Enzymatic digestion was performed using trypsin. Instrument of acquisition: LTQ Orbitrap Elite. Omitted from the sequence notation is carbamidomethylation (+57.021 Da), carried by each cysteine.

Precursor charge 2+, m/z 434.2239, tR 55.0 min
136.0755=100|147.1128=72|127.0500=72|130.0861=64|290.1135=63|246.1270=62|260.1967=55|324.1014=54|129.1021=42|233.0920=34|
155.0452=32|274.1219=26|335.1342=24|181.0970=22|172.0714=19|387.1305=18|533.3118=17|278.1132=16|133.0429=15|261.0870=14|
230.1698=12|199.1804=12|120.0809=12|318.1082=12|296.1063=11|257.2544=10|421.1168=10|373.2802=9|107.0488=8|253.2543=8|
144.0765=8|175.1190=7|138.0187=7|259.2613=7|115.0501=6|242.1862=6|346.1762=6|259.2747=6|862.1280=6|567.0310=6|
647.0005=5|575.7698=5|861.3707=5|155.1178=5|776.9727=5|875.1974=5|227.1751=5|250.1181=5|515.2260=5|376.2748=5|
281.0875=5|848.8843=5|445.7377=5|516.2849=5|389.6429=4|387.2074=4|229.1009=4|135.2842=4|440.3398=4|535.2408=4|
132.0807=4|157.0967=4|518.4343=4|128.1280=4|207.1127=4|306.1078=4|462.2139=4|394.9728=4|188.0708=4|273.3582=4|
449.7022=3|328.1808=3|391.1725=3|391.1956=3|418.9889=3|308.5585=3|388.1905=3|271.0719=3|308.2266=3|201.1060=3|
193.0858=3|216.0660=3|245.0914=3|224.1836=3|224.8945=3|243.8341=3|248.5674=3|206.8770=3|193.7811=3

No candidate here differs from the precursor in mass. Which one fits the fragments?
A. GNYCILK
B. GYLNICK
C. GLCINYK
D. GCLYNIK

Option A.

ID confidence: 90%
Peak identities:
147.1128,y1 +K
260.1967,y2 +L
373.2802,y3 +I
533.3118,y4 +C
172.0714,b2 +GN
335.1342,b3 +Y
129.1021,y1-H2O
130.0861,y1-NH3
242.1862,y2-H2O
516.2849,y4-NH3
155.0452,b2-NH3
318.1082,b3-NH3
144.0765,a2
387.2074,internal CIL
133.0429,imm(C(cam))
136.0755,imm(Y)